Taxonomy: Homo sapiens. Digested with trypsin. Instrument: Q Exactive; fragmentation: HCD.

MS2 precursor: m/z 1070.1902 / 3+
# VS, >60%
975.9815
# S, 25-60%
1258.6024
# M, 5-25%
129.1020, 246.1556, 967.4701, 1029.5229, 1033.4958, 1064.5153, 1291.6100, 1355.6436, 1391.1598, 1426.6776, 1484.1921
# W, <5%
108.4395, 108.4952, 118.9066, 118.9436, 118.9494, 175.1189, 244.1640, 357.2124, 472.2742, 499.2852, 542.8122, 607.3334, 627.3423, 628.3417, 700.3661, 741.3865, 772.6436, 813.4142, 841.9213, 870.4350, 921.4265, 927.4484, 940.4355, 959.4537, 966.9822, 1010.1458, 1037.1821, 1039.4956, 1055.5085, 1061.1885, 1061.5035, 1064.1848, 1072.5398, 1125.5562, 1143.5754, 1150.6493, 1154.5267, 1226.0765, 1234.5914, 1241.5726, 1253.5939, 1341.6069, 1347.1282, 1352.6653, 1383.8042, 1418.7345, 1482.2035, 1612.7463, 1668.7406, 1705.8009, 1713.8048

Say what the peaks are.
975.9815: y19++
1258.6024: b11
1064.5153: precursor-NH3+++
1033.4958: y20++
246.1556: y2
1291.6100: y24++
1484.1921: y28++
1426.6776: y27++
967.4701: y19-NH3++
1355.6436: b12
1391.1598: y26++
700.3661: y13++
1125.5562: y22++
1226.0765: y23-NH3++
870.4350: y17++
1143.5754: b10
1064.1848: precursor-H2O+++
357.2124: b3
499.2852: b5
175.1189: y1
1482.2035: b28++
813.4142: y15++
1347.1282: y25-NH3++
841.9213: y16++
1072.5398: b9
959.4537: b8
1241.5726: b11-NH3
627.3423: b6
1234.5914: y23++
1055.5085: b9-NH3
607.3334: y11++
542.8122: y10++
741.3865: b7
966.9822: y19-H2O++
927.4484: y18++

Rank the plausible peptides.
KIDAAQNW(diox)LADPNGGPEGEEQIRGALAEAR, 90%

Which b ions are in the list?
b3, b5, b6, b7, b8, b9, b10, b11, b12 and b28.

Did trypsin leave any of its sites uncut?
2 in total, after K1 and R23.

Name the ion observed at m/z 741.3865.
The peak at m/z 741.3865 comes from b7, that is, the first 7 residues (KIDAAQN), charge 1+.